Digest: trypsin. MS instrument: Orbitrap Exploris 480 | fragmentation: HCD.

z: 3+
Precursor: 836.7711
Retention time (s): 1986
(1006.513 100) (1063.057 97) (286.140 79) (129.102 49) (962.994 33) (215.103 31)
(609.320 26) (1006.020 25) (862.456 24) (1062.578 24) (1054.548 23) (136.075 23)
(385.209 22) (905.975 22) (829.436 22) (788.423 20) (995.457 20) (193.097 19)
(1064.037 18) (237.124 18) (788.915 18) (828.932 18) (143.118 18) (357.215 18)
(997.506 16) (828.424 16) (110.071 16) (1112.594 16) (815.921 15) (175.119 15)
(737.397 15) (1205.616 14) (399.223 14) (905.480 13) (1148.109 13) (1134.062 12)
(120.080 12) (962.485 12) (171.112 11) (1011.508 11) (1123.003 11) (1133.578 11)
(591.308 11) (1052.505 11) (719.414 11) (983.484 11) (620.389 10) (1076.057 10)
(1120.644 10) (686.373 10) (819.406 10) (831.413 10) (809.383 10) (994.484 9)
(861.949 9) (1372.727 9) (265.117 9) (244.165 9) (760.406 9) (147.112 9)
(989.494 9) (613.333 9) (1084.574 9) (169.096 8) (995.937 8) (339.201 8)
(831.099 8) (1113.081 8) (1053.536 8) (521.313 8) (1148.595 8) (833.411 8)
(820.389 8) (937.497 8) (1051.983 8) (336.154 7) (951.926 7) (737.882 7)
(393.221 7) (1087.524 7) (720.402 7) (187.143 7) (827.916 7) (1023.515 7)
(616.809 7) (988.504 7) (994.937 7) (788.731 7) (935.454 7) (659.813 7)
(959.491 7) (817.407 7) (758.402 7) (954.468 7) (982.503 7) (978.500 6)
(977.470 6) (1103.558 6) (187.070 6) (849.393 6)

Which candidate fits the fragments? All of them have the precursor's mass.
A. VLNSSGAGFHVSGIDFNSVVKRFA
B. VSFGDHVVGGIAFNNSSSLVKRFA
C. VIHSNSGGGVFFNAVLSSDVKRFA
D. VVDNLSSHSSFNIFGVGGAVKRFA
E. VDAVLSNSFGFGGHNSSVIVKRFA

Choice E, VDAVLSNSFGFGGHNSSVIVKRFA.

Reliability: secure, 99%
Fragment ions: 286.140 is b3; 215.103 is b2; 1006.020 is y19++; 385.209 is b4; 905.975 is y17++ isotope; 788.423 is y15++; 237.124 is y2; 357.215 is a4; 997.506 is y19-NH3++; 110.071 is imm. H; 399.223 is DAVL internal; 905.480 is y17++; 120.080 is imm. F; 962.485 is y18++; 620.389 is y5; 1120.644 is y10; 686.373 is y13++; 994.484 is b20++; 861.949 is y16++; 831.099 is precursor-NH3+++; 1053.536 is y20-H2O++; 521.313 is y4; 393.221 is y3; 1103.558 is y21-NH3++